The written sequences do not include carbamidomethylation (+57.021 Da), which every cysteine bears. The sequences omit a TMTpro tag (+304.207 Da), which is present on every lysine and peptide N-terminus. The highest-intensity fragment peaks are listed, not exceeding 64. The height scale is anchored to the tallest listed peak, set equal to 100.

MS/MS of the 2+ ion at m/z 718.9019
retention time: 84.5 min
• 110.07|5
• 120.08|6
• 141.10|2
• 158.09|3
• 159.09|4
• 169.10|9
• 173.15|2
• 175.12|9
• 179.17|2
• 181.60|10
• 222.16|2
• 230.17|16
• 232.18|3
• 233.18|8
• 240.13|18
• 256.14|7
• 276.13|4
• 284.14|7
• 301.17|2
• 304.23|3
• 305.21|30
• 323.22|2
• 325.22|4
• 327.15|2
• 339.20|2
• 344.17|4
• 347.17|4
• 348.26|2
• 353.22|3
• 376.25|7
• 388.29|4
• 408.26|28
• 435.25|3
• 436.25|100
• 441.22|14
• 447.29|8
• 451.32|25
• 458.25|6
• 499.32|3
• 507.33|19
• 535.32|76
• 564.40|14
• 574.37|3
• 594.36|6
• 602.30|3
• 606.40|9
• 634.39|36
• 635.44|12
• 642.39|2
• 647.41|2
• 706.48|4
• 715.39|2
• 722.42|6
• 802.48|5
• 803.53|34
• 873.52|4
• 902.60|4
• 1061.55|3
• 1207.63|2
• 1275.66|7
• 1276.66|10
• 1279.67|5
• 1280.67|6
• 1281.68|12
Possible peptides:
#1 AAFQLGSPWR (0.90)
Mods: only the fixed ones
Molecular formula: C61[13C]7H102N16[15N]2O16
Calculated mass: 1435.7897 Da
Bond coverage: 7 of 9
Protein's organism: Mus musculus
Order not shown by the fragments: G6-S7, P8-W9
Identified fragments: 120.08 (imm. F) | 158.09 (y1-NH3) | 159.09 (imm. W) | 175.12 (y1) | 305.21 (whole tag) | 344.17 (y2-NH3) | 348.26 (a1) | 376.25 (b1) | 441.22 (y3-NH3) | 447.29 (b2) | 458.25 (y3) | 594.36 (b3) | 602.30 (y5) | 715.39 (y6) | 722.42 (b4) | 1061.55 (y9)

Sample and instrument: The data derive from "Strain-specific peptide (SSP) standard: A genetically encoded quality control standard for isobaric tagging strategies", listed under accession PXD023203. Species: Mus musculus. Sample details: material: liver; mixed channels: liver from 8 mouse strains (129S1/SvImJ, A/J, C57BL/6J, CAST/EiJ, NOD/ShiLtJ, NZO/HlLtJ, PWK/PhJ, WSB/EiJ). Proteins were cut into peptides with trypsin. How were the spectra acquired? On Orbitrap Eclipse, using HCD.